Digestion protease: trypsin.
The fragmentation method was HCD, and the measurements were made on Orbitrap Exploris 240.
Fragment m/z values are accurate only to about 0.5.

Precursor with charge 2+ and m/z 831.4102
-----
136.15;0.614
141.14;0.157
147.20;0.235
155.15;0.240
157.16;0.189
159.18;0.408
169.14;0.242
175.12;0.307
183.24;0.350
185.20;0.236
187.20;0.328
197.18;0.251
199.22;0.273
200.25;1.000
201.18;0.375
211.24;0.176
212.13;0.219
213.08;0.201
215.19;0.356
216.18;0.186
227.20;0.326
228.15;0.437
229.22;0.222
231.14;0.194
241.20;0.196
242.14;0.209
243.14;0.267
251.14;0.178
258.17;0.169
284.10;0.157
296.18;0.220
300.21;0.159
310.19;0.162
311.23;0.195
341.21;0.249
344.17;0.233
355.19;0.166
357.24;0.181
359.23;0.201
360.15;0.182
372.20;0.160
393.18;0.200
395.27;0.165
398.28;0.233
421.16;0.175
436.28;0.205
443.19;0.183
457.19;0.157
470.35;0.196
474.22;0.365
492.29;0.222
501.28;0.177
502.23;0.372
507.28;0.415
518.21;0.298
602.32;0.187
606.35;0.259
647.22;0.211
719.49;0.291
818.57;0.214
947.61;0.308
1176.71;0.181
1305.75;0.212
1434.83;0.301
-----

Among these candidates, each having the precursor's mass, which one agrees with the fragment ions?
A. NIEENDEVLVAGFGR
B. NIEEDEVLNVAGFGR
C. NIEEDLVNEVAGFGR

Best fit: A

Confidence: almost certain, 99%
Peaks accounted for: y(1) = 175.12, y(4) = 436.28, y(5) = 507.28, y(6) = 606.35, y(7) = 719.49, y(8) = 818.57, y(9) = 947.61, y(9)^2+ = 474.22, y(11) = 1176.71, y(12) = 1305.75, y(13) = 1434.83, b(2) = 228.15, b(3) = 357.24, y(1)-18 = 157.16, b(2)-17 = 211.24, a(2) = 200.25